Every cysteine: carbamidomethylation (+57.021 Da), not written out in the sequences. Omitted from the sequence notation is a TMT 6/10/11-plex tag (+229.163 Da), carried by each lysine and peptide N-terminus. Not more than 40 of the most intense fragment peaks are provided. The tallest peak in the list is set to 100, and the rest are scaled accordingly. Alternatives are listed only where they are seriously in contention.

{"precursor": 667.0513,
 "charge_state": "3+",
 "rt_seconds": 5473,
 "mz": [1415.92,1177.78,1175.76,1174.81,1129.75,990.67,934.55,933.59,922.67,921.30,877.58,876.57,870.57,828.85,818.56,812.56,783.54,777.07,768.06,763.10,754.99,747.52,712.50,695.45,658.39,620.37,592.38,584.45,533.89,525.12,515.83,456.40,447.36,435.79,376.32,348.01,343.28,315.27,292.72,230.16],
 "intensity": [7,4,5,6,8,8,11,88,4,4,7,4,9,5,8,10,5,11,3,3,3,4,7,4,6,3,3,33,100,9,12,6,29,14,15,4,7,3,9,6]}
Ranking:
1. LLQYADPVSAQHAK (confidence 0.99)
Modifications: only the fixed ones
Calculated mass: 1998.1304 Da
Mass error: +0.8 ppm
Matched intensity: 83%
Cleavages seen: 11 of 13
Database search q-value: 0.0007
Protein match: Polypyrimidine tract-binding protein 1 (PTBP1, P26599)
Position in protein: 225-238
Organism: Homo sapiens
Observed mass: 1998.132 Da
Order not shown by the fragments: Q3-Y4, Q11-H12
Peak labels: 376.32 y1 +K, 447.36 y2 +A, 712.50 y4 +QH, 783.54 y5 +A, 870.57 y6 +S, 435.79 y6^2, 533.89 y8^2 +PV, 343.28 b1 +L, 456.40 b2 +L, 747.52 b4 +QY, 818.56 b5 +A, 933.59 b6 +D, 515.83 b7^2 +P, 1129.75 b8 +V, 777.07 b12^2, 812.56 b13^2 +A, 695.45 y4-17, 525.12 y8-18^2, 768.06 b12-18^2, 315.27 a1, 292.72 y3^2 or b3^2, 584.45 y3 or b3, 934.55 b6 M+1

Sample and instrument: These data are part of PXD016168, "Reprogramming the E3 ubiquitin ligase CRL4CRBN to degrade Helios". Sampled organism(s): Homo sapiens. Experimental condition: run type: fraction series; strain: Jurkat; material: cells; health: T-cell acute lymphoblastic leukemia cell line; time: 4 hours; tmt channels: vehicle (DMSO) x3, ALV1 1 µM, ALV2 1 µM; fraction: 16. The protein sample was treated with trypsin for digestion. The instrument in this experiment was Orbitrap Fusion Lumos; ions were fragmented by CID. The fragment scans are low resolution (about ±0.5 m/z).